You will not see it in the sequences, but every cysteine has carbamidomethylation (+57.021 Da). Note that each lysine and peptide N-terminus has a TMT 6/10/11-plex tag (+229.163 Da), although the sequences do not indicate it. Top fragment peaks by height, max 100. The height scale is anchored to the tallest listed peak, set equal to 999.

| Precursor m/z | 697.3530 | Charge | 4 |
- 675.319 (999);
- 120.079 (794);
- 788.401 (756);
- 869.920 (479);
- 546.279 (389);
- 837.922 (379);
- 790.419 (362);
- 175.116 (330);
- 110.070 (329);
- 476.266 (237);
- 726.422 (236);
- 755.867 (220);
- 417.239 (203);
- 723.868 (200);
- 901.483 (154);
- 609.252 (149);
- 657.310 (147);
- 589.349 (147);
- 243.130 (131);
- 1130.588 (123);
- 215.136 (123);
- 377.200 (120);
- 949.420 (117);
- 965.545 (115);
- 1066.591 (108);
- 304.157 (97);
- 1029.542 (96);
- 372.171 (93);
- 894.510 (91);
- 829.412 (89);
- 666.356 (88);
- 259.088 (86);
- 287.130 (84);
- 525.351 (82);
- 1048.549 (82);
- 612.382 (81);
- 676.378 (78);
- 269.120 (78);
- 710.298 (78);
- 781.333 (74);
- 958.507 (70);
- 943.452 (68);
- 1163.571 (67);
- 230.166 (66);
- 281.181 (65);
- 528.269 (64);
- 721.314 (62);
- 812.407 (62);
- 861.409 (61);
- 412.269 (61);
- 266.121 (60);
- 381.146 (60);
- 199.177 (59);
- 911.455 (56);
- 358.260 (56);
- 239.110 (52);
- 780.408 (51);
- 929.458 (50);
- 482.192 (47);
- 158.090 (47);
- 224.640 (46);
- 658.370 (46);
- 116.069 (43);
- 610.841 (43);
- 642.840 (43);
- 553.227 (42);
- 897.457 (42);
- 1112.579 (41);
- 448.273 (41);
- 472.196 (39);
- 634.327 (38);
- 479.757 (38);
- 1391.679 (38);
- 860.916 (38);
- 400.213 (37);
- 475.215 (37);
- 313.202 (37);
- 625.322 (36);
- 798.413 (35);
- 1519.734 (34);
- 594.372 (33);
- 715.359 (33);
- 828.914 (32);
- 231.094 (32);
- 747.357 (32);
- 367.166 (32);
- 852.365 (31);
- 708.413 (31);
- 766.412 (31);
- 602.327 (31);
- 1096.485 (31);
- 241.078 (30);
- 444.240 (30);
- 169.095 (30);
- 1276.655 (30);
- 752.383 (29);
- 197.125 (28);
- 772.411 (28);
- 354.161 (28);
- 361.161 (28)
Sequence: M(+15.99)VISNPAATHQDIDFLIEEIER 99%
Mods: oxidation on M1
Calculated monoisotopic mass: 2785.4159 Da
Error: -11.8 ppm
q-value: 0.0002
From protein: Glutamate decarboxylase 2 (Gad2, P48320)
Position in protein: 559-580
Taxon: Mus musculus
Assignments: 110.07 H immonium; 120.08 F immonium; 158.09 y1-NH3; 169.10 internal PA; 175.12 y1; 215.14 internal IE-CO; 230.17 cleaved tag; 231.09 internal EE-CO; 239.11 internal TH; 241.08 internal EE-H2O; 243.13 internal IE; 259.09 internal EE; 266.12 internal HQ; 287.13 y2-NH3; 304.16 y2; 354.16 internal IEE-H2O; 367.17 internal THQ; 372.17 internal IEE; 377.20 b1; 381.15 internal HQD; 400.21 y3-NH3; 412.27 b2-CH4SO; 417.24 y3; 448.27 a2; 472.20 internal QDID; 476.27 b2; 482.19 internal THQD; 525.35 b3-CH4SO; 528.27 y4-H2O; 546.28 y4; 589.35 b3; 612.38 b4-CH4SO; 625.32 b10-H2O++; 634.33 b10++; 657.31 y5-H2O; 658.37 b4-H2O; 675.32 y5; 676.38 b4; 726.42 b5-CH4SO; 747.36 b12-NH3++; 755.87 b12++; 772.41 b5-H2O; 788.40 y6; 790.42 b5; 812.41 b13++; 860.92 b14-H2O++; 861.41 b14-NH3++; 869.92 b14++; 894.51 b7-CH4SO; 901.48 y7; 929.46 precursor+++; 943.45 b15++; 958.51 b7; 965.55 b8-CH4SO; 1029.54 b8; 1048.55 y8; 1066.59 b9-CH4SO; 1112.58 b9-H2O; 1130.59 b9; 1163.57 y9; 1276.66 y10; 1391.68 y11; 1519.73 y12

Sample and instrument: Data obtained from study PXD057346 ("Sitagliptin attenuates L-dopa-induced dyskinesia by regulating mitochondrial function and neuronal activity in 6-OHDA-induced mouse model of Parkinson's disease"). The sample under study is from Mus musculus. Conditions of this sample: run type: fraction series; material: striatum; mixed conditions: vehicle + L-dopa and sitagliptin + L-dopa; fraction: fraction 11. Proteolysis was carried out with trypsin. Acquired on Orbitrap Exploris 240 with HCD.